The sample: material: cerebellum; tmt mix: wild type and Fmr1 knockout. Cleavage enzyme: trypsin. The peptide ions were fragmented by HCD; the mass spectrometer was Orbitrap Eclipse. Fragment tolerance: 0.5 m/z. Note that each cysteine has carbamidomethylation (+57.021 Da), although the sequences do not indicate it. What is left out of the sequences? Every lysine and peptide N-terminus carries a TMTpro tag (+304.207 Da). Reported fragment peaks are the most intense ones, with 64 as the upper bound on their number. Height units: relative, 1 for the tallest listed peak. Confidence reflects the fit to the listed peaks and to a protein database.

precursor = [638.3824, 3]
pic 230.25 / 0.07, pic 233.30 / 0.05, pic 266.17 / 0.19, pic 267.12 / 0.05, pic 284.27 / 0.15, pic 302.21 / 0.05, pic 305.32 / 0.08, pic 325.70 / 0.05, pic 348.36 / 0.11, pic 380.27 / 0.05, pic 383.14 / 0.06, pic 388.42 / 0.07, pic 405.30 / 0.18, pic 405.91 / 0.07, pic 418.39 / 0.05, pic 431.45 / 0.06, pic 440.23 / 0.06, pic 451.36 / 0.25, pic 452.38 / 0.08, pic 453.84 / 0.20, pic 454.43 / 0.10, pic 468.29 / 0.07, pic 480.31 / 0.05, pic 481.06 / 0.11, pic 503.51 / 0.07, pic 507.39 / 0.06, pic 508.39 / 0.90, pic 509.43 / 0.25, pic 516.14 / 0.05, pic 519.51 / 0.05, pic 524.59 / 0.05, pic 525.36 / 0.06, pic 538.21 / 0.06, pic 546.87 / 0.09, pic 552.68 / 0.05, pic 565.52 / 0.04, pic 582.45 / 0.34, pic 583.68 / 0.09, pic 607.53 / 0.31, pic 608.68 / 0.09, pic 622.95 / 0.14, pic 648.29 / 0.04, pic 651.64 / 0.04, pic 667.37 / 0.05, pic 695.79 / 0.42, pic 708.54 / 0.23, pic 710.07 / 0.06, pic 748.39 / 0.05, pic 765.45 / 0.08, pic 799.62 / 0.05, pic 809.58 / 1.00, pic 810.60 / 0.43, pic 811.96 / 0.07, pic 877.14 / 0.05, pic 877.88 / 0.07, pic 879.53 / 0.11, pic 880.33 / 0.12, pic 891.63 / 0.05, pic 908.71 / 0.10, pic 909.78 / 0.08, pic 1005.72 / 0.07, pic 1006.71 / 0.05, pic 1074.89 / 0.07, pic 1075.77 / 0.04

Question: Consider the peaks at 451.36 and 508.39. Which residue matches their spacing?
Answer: A difference of 57.03 is observed; it matches glycine (G), residue mass 57.02.

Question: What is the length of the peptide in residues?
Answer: Peptide length = 12 residues.

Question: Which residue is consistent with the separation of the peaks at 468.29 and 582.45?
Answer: Gap 114.16: asparagine (N), residue mass 114.04.

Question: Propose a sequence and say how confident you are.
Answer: YNINPVSLTVGK (99%)

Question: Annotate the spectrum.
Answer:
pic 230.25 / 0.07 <?>, pic 233.30 / 0.05 <?>, pic 266.17 / 0.19 <?>, pic 267.12 / 0.05 <?>, pic 284.27 / 0.15 <?>, pic 302.21 / 0.05 <?>, pic 305.32 / 0.08 <?>, pic 325.70 / 0.05 <?>, pic 348.36 / 0.11 <b3++>, pic 380.27 / 0.05 <?>, pic 383.14 / 0.06 <?>, pic 388.42 / 0.07 <?>, pic 405.30 / 0.18 <b4++>, pic 405.91 / 0.07 <?>, pic 418.39 / 0.05 <?>, pic 431.45 / 0.06 <?>, pic 440.23 / 0.06 <?>, pic 451.36 / 0.25 <y1>, pic 452.38 / 0.08 <y1 isotope>, pic 453.84 / 0.20 <b5++>, pic 454.43 / 0.10 <?>, pic 468.29 / 0.07 <b1>, pic 480.31 / 0.05 <?>, pic 481.06 / 0.11 <?>, pic 503.51 / 0.07 <b6++>, pic 507.39 / 0.06 <?>, pic 508.39 / 0.90 <y2>, pic 509.43 / 0.25 <y2 isotope>, pic 516.14 / 0.05 <?>, pic 519.51 / 0.05 <?>, pic 524.59 / 0.05 <?>, pic 525.36 / 0.06 <?>, pic 538.21 / 0.06 <?>, pic 546.87 / 0.09 <b7++>, pic 552.68 / 0.05 <?>, pic 565.52 / 0.04 <?>, pic 582.45 / 0.34 <b2>, pic 583.68 / 0.09 <?>, pic 607.53 / 0.31 <y3>, pic 608.68 / 0.09 <y3 isotope>, pic 622.95 / 0.14 <?>, pic 648.29 / 0.04 <?>, pic 651.64 / 0.04 <?>, pic 667.37 / 0.05 <?>, pic 695.79 / 0.42 <?>, pic 708.54 / 0.23 <y4>, pic 710.07 / 0.06 <?>, pic 748.39 / 0.05 <?>, pic 765.45 / 0.08 <?>, pic 799.62 / 0.05 <?>, pic 809.58 / 1.00 <b4>, pic 810.60 / 0.43 <b4 isotope>, pic 811.96 / 0.07 <?>, pic 877.14 / 0.05 <?>, pic 877.88 / 0.07 <?>, pic 879.53 / 0.11 <?>, pic 880.33 / 0.12 <?>, pic 891.63 / 0.05 <y6-NH3>, pic 908.71 / 0.10 <y6>, pic 909.78 / 0.08 <?>, pic 1005.72 / 0.07 <b6>, pic 1006.71 / 0.05 <b6 isotope>, pic 1074.89 / 0.07 <?>, pic 1075.77 / 0.04 <?>